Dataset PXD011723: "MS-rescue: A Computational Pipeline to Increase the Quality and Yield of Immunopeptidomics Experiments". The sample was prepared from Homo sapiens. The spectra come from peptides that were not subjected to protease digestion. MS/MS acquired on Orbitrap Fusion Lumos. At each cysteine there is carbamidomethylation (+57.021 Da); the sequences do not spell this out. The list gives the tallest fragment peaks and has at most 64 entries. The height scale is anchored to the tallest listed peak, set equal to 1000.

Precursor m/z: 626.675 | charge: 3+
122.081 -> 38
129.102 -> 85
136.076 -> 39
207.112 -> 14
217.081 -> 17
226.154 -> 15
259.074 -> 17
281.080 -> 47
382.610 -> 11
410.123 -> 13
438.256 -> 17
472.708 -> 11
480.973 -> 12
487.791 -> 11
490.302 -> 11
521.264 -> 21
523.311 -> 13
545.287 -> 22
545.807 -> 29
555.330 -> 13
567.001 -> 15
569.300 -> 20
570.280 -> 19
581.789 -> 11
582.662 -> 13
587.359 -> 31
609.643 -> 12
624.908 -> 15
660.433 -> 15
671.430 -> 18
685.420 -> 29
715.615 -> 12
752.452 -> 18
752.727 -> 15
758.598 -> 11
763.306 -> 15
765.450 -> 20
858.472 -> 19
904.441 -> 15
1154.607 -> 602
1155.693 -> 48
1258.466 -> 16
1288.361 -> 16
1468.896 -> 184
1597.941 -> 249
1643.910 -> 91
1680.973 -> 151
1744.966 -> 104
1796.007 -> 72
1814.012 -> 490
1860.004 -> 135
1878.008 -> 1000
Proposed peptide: YADKRIKVAKPVVEM[+15.9949]D - firm
Modified residues: oxidation on M15
Formula: C83H140N22O25S
Monoisotopic mass: 1877.0081 Da
Matched intensity: 53%
Bonds covered: 9 of 15
Source protein: Isocitrate dehydrogenase [NADP], mitochondrial (IDH2, P48735)
Taxon: Homo sapiens
Stretches of unproven order: Y1-A2, D3-K7, P11-V12
Explained peaks: 281.080: y2; 410.123: y3; 904.441: y8; 1643.910: y14; 438.256: b7++; 487.791: b8++; 523.311: b9++; 587.359: b10++; 685.420: b12++; 1468.896: b13; 1597.941: b14; 1744.966: b15; 217.081: y2-CH4SO; 858.472: b7-NH3; 1155.693: b10-H2O; 1680.973: b15-CH4SO; 207.112: a2; 1878.008: p; 136.076: Y immonium